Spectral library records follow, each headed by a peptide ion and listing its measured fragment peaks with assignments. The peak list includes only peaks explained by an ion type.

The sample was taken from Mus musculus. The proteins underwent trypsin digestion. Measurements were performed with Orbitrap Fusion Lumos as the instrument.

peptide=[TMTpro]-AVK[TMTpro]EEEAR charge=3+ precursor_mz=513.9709
112.087(6) immonium R-NH3
158.092(15) y1-NH3
175.119(46) y1
229.129(10) y2-NH3
246.156(100) y2
305.214(14) whole tag
348.257(4) a1
375.199(20) y3
376.251(20) b1
475.320(9) b2
504.241(21) y4
582.830(5) y7²⁺
633.284(4) y5
907.621(14) b3
1036.663(18) b4
1065.584(5) y6
1165.706(23) b5
1266.754(11) a6
1294.748(50) b6
Estimated confidence: very strong, 99%